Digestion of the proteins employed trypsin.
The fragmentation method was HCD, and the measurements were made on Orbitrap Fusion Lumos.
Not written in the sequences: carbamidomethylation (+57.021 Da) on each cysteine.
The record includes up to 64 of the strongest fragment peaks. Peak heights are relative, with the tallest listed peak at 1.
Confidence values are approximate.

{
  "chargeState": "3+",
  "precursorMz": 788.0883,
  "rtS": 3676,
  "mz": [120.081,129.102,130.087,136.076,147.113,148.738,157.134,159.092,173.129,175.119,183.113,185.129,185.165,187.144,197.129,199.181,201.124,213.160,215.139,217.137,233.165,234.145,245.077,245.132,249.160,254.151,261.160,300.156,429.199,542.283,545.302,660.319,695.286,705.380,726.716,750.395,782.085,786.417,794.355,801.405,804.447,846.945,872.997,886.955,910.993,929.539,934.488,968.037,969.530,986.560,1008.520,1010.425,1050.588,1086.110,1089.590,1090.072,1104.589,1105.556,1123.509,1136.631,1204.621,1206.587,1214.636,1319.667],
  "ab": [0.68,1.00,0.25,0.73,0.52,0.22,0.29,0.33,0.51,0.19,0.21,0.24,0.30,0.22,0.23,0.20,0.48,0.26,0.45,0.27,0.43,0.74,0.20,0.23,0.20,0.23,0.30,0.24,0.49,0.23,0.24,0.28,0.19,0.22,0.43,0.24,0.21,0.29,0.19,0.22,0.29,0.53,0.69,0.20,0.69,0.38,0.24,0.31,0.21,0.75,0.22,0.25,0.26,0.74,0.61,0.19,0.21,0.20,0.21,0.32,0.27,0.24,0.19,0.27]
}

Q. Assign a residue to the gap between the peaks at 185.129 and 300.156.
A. They sit 115.027 apart, and that matches aspartate (D) (residue mass 115.027).

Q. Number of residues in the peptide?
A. Residues: 23.

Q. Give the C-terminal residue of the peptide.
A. Lysine, K.

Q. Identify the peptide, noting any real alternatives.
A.
1. LADEIKADIFAAGDKVDATAISK (prob. 99%)

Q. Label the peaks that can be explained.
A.
120.081: Imm-F
129.102: y1-18
130.087: y1-17
147.113: y1
157.134: a2
185.129: b2
201.124: y4-17(2+)
234.145: y2
300.156: b3
429.199: b4
542.283: b5
705.380: y7
726.716: y21(3+)
750.395: y22(3+)
782.085: precursor-18(3+)
804.447: y8
846.945: y17(2+)
886.955: b17(2+)
910.993: y18(2+)
969.530: b9
1008.520: b20(2+)
1104.589: y11